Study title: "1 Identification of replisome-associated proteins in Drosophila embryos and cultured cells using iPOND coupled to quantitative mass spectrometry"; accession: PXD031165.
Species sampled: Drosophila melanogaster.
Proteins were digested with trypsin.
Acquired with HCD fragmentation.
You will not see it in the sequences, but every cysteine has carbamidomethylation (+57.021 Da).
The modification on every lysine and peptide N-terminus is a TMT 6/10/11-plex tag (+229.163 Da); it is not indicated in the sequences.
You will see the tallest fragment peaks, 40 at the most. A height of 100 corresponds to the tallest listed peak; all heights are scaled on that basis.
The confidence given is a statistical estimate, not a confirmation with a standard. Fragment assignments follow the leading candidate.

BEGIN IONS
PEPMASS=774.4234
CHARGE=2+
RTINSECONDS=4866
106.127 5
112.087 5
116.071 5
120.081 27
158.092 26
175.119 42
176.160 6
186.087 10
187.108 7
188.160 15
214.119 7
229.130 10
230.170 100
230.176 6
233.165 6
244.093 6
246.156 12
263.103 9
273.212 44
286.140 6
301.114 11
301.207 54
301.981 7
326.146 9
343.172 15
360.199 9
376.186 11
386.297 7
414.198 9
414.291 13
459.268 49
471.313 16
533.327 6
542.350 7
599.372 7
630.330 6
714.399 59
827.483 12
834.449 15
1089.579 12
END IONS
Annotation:
mz,ion
112.087,immonium R-NH3
120.081,immonium F
158.092,y1-NH3
175.119,y1
186.087,internal NA
214.119,internal VN
229.130,y2-NH3
230.170,whole tag
244.093,internal AGD
246.156,y2
263.103,internal FD
273.212,a1
286.140,internal GDL
301.114,internal GAGD
301.207,b1
343.172,y3-NH3
360.199,y3
376.186,internal DLF
386.297,a2
414.291,b2
459.268,y4
471.313,b3
542.350,b4
599.372,b5
714.399,b6
827.483,b7
834.449,y7
1089.579,b9
Match: ALGAGDLFDVNAR (very high, 99%)
Modified residues: only the fixed ones | Formula: C65[13C]4H111N18[15N]O21 | Mass error: +1.0 ppm | Explained intensity: 87% | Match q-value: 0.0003 | Species: Drosophila melanogaster | Termini: one end was not made by the enzyme | Residues whose order the peaks leave open: F8-D9